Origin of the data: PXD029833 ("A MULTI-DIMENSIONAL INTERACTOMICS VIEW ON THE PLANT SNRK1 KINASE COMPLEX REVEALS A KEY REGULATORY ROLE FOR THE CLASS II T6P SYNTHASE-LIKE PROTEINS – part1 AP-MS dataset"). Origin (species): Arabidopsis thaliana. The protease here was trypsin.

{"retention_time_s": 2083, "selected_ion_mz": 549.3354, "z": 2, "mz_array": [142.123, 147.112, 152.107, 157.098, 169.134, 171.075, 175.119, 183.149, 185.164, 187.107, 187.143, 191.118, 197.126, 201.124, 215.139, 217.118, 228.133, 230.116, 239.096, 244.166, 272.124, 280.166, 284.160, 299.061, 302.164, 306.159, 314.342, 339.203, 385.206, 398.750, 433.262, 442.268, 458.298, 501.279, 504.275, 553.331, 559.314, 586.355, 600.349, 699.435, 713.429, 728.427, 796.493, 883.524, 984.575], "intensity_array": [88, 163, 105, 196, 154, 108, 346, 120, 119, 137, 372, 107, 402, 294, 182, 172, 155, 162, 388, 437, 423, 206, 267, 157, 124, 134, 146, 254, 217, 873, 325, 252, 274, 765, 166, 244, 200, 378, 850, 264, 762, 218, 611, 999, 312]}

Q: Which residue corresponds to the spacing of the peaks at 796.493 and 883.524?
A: Difference 87.031, in line with serine (S) (residue mass 87.032).

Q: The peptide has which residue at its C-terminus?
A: K, that is, lysine.

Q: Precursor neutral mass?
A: Result 1096.656 Da; calc: (m/z − 1.00728) × 2.

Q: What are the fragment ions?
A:
m/z 147.112: y1 +K
m/z 244.166: y2 +P
m/z 458.298: y4 +TL
m/z 586.355: y5 +Q
m/z 699.435: y6 +L
m/z 796.493: y7 +P
m/z 398.750: y7^2
m/z 883.524: y8 +S
m/z 442.268: y8^2
m/z 984.575: y9 +T
m/z 215.139: b2 +LT
m/z 433.262: y8-H2O^2
m/z 197.126: b2-H2O
m/z 284.160: b3-H2O
m/z 187.143: a2
m/z 339.203: internal PLQ
m/z 553.331: internal PLQTL

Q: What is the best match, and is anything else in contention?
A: LTSPLQTLPK
ID confidence: 99%
Other contenders: -
Likely co-fragmented peptide: GVDILVATPGR/2 at m/z 549.32, with b2 157.098, y1 175.119, b3 272.124, b4 385.206, y5 501.279, y6 600.349, y7 713.429